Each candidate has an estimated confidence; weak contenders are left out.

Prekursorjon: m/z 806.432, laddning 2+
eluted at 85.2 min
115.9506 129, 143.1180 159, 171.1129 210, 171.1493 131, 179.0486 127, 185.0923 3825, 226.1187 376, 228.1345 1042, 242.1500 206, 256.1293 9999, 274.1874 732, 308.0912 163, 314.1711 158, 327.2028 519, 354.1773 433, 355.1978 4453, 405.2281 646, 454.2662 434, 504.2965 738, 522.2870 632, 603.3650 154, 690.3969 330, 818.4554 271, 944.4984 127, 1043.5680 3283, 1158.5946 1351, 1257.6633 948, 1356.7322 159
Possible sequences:
1) [Acetyl]-AAAVVDPQQSVVMRV	very strong
Formula: C69H118N20O22S | Bond coverage: 11 of 14 | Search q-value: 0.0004 | Protein match: Perilipin-2 (Plin2, P43883) | Protein's organism: Mus musculus | Measured neutral mass: 1610.849 Da | Order not fixed by the main ion series: A1-A2, P7-Q8, R14-V15
Fragment annotation: int(AV-CO) (143.12) | int(AV) (171.11) | b2 (185.09) | int(PQ) (226.12) | a3 (228.13) | int(AAV) (242.15) | b3 (256.13) | y2 (274.19) | int(VVD) (314.17) | a4 (327.20) | int(PQQ) (354.18) | b4 (355.20) | y3 (405.23) | b5 (454.27) | y4 (504.30) | y9²⁺ (522.29) | y5 (603.37) | y6 (690.40) | y7 (818.46) | y9 (1043.57) | y10 (1158.59) | y11 (1257.66) | y12 (1356.73)

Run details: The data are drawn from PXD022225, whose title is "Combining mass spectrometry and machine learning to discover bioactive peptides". The sample analysed here came from Mus musculus. No enzymatic digestion preceded the measurement of these peptides. Fragmentation mode: HCD.